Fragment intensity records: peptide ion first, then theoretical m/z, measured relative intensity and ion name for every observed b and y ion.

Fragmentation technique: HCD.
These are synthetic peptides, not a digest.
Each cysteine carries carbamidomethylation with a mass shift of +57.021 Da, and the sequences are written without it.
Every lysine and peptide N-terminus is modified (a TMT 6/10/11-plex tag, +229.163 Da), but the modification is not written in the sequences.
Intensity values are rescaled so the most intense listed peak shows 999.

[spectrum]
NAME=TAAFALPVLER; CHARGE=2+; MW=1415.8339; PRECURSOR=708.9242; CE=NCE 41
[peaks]
175.119 Th, 919 = y1+
304.162 Th, 90 = y2+
331.218 Th, 390 = b1+
402.255 Th, 360 = b2+
417.246 Th, 70 = y3+
473.292 Th, 480 = b3+
516.314 Th, 10 = y4+
613.367 Th, 290 = y5+
620.361 Th, 629 = b4+
691.398 Th, 999 = b5+
726.451 Th, 90 = y6+
797.488 Th, 120 = y7+
804.482 Th, 569 = b6+
901.534 Th, 20 = b7+
944.556 Th, 110 = y8+
1000.603 Th, 40 = b8+
1015.594 Th, 110 = y9+
1086.631 Th, 150 = y10+

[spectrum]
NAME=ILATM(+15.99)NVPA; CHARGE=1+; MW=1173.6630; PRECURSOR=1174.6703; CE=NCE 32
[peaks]
187.108 Th, 52 = y2+
286.176 Th, 26 = y3+
343.254 Th, 480 = b1+
456.338 Th, 623 = b2+
527.375 Th, 739 = b3+
628.423 Th, 597 = b4+
775.459 Th, 260 = b5+
889.501 Th, 999 = b6+
988.570 Th, 661 = b7+

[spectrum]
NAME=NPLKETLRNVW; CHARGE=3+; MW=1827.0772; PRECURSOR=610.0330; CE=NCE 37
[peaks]
205.097 Th, 110 = y1+
304.166 Th, 30 = y2+
344.213 Th, 460 = b1+
441.266 Th, 10 = b2+
456.308 Th, 170 = b4++
520.829 Th, 220 = b5++
554.350 Th, 50 = b3+
571.353 Th, 230 = b6++
574.310 Th, 40 = y4+
627.895 Th, 190 = b7++
637.875 Th, 60 = y8++
687.394 Th, 60 = y5+
694.417 Th, 40 = y9++
705.945 Th, 40 = b8++
742.943 Th, 999 = y10++
762.967 Th, 20 = b9++
788.441 Th, 140 = y6+
917.484 Th, 100 = y7+
1274.742 Th, 30 = y8+
1484.879 Th, 30 = y10+

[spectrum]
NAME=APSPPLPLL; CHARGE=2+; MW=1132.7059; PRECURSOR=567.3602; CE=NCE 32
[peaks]
245.186 Th, 90 = y2+
301.207 Th, 110 = b1+
342.239 Th, 589 = y3+
485.292 Th, 200 = b3+
649.428 Th, 30 = y6+
679.398 Th, 20 = b5+
792.482 Th, 999 = b6+
1002.619 Th, 10 = b8+

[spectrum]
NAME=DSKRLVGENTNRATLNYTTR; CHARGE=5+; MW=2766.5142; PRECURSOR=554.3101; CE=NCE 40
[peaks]
175.119 Th, 999 = y1+
270.642 Th, 10 = y4++
276.167 Th, 290 = y2+
315.868 Th, 270 = b4+++
345.197 Th, 430 = b1+
353.562 Th, 40 = b5+++
377.214 Th, 440 = y3+
386.585 Th, 40 = b6+++
395.247 Th, 310 = b3++
405.592 Th, 60 = b7+++
432.229 Th, 40 = b2+
448.606 Th, 240 = b8+++
473.298 Th, 50 = b4++
486.621 Th, 310 = b9+++
520.303 Th, 180 = b10+++
540.278 Th, 370 = y4+
548.299 Th, 60 = y9++
558.318 Th, 549 = b11+++
610.351 Th, 20 = b12+++
654.321 Th, 549 = y5+
655.844 Th, 80 = y11++
660.352 Th, 50 = y17+++
667.713 Th, 60 = b14+++
672.406 Th, 50 = b8++
705.408 Th, 60 = b15+++
712.866 Th, 160 = y12++
729.427 Th, 100 = b9++
743.422 Th, 300 = b16+++
767.405 Th, 180 = y6+
777.387 Th, 30 = y13++
805.898 Th, 190 = y14++
836.973 Th, 50 = b11++
855.432 Th, 80 = y15++
868.452 Th, 140 = y7+
911.974 Th, 70 = y16++
939.489 Th, 140 = y8+

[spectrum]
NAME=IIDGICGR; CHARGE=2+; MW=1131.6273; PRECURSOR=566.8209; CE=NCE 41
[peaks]
175.119 Th, 330 = y1+
232.140 Th, 100 = y2+
343.254 Th, 330 = b1+
392.171 Th, 50 = y3+
456.338 Th, 120 = b2+
562.277 Th, 999 = y5+
571.365 Th, 340 = b3+
628.387 Th, 470 = b4+
677.304 Th, 80 = y6+
741.471 Th, 150 = b5+
790.388 Th, 180 = y7+
901.501 Th, 30 = b6+

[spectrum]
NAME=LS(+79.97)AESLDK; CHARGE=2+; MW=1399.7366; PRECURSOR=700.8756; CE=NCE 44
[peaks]
343.254 Th, 410 = b1+
376.276 Th, 999 = y1+
491.303 Th, 180 = y2+
604.387 Th, 60 = y3+
691.419 Th, 120 = y4+
820.461 Th, 40 = y5+
891.498 Th, 40 = y6+

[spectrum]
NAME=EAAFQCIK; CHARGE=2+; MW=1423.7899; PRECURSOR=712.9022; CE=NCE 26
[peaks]
359.213 Th, 749 = b1+
376.276 Th, 579 = y1+
430.250 Th, 509 = b2+
489.360 Th, 270 = y2+
501.287 Th, 809 = b3+
648.355 Th, 689 = b4+
649.390 Th, 659 = y3+
776.414 Th, 679 = b5+
777.449 Th, 589 = y4+
924.517 Th, 999 = y5+
936.445 Th, 480 = b6+
995.555 Th, 839 = y6+
1049.529 Th, 699 = b7+
1066.592 Th, 979 = y7+

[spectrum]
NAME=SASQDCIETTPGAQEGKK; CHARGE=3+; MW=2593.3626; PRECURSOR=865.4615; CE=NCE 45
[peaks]
317.202 Th, 290 = b1+
376.276 Th, 240 = y1+
388.239 Th, 380 = b2+
395.781 Th, 50 = y3++
460.302 Th, 20 = y4++
475.271 Th, 350 = b3+
524.332 Th, 20 = y5++
559.850 Th, 20 = y6++
588.361 Th, 20 = y7++
603.330 Th, 280 = b4+
636.887 Th, 110 = y8++
718.357 Th, 999 = b5+
733.534 Th, 40 = y2+
790.555 Th, 170 = y3+
878.388 Th, 539 = b6+
919.598 Th, 70 = y4+
991.472 Th, 100 = b7+
1047.656 Th, 10 = y5+
1120.514 Th, 100 = b8+
1175.715 Th, 40 = y7+
1221.562 Th, 20 = b9+
1272.768 Th, 130 = y8+

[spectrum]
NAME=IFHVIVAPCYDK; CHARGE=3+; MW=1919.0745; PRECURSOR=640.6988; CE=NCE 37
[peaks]
314.194 Th, 999 = b3++
343.254 Th, 100 = b1+
363.729 Th, 819 = b4++
376.276 Th, 460 = y1+
407.702 Th, 50 = y4++
420.271 Th, 280 = b5++
456.228 Th, 210 = y5++
469.805 Th, 70 = b6++
490.323 Th, 350 = b2+
491.303 Th, 260 = y2+
491.747 Th, 20 = y6++
627.382 Th, 819 = b3+
654.366 Th, 360 = y3+
726.450 Th, 380 = b4+
814.397 Th, 220 = y4+
839.534 Th, 150 = b5+
911.449 Th, 639 = y5+
938.602 Th, 90 = b6+
982.487 Th, 130 = y6+
1009.640 Th, 40 = b7+
1081.555 Th, 60 = y7+
1194.639 Th, 10 = y8+